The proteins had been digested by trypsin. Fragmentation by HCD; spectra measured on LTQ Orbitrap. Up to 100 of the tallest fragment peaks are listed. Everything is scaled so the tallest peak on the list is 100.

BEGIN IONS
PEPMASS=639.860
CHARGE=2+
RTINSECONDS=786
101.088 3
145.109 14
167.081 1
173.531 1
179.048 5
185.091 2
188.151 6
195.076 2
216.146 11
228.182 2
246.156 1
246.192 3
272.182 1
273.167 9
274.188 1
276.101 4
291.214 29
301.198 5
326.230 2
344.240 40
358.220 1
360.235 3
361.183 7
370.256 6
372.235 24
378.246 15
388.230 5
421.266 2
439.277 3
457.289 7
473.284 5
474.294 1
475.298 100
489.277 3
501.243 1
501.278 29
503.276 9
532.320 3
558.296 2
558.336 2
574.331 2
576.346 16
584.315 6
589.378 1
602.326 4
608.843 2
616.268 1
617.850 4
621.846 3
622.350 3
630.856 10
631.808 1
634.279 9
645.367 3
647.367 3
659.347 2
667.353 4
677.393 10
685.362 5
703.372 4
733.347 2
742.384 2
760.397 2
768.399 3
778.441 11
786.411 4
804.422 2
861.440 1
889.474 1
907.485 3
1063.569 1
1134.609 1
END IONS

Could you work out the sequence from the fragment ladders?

Neutral precursor mass: 1277.705 Da, from m/z 639.860 at charge 2+.

y-ion ladder, read starting at the C-terminus, from H2O plus a proton (19.018):
y1 291.214: +272.196 = K(+144.10)
y2 378.246: +87.032 = S
y3 475.298: +97.052 = P
y4 576.346: +101.048 = T
y5 677.393: +101.047 = T
y6 778.441: +101.048 = T
y7 907.485: +129.044 = E
y? 1063.569: +156.084 = perhaps R, or G + V (order unknown)
The whole peptide (MH+) lies 215.14 above the last y ion, matching A with the terminal +144.10

b ladder (N-terminus first), start = proton (1.007):
b1 216.146: +215.139 = A with the terminal +144.10
b2 273.167: +57.021 = G
b3 372.235: +99.068 = V
b4 501.278: +129.043 = E
b5 602.326: +101.048 = T
b6 703.372: +101.046 = T
b7 804.422: +101.050 = T
Subtracting water and the last b ion from MH+: 456.28 = a stretch of undetermined residues

Assigned peptide [iTRAQ4plex]-AGVETTTPSK[iTRAQ4plex], theoretical mass 1277.707 Da.

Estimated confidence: confident
Interpreted peaks:
y1	291.214
y2	378.246
y3	475.298
y4	576.346
y5	677.393
y6	778.441
y7	907.485
y9	1063.569
b1	216.146
b2	273.167
b3	372.235
b4	501.278
b5	602.326
b6	703.372
b7	804.422
y1-NH3	274.188
y2-H2O	360.235
y3-H2O	457.289
y4-H2O	558.336
y7-H2O	889.474
b5-H2O	584.315
b6-H2O	685.362
b7-H2O	786.411
a1	188.151
a3	344.240
a4	473.284
a5	574.331
precursor-H2O^2+	630.856
internal PS-H2O	167.081
internal PS	185.091
whole tag	145.109